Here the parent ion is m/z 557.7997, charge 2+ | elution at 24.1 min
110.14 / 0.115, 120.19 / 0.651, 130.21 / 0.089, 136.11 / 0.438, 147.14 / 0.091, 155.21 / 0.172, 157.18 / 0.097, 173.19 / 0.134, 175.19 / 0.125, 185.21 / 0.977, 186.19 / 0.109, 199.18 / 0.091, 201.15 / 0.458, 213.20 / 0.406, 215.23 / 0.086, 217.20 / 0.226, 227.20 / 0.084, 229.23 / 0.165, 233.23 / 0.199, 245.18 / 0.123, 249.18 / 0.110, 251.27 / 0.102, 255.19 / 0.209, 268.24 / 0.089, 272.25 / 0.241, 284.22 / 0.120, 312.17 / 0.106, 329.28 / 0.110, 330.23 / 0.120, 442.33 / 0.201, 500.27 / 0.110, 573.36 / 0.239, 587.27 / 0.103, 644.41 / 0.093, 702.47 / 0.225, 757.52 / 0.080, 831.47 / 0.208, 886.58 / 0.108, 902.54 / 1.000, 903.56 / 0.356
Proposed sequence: VIAEEMGLPR [99%]
Calculated monoisotopic mass: 1113.5852 Da
Error: -0.3 ppm
Cleavages seen: 7 of 9
Protein match: Peptidyl-prolyl cis-trans isomerase (409890, A0A7M7R6M6)
Position in protein: 41-50
Organism: Apis mellifera
Fragment matches: {"175.19": "y1", "272.25": "y2", "442.33": "y4", "573.36": "y5", "702.47": "y6", "831.47": "y7", "902.54": "y8", "213.20": "b2", "284.22": "b3", "157.18": "y1-H2O", "255.19": "y2-NH3", "185.21": "a2", "903.56": "y8 iso1"}

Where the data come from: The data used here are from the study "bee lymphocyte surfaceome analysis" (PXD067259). Organism of origin: Apis mellifera. Digestion protease: trypsin. Acquisition details: instrument Orbitrap Exploris 240, fragmentation HCD. Fragment masses are of low resolution, good to about 0.5 m/z.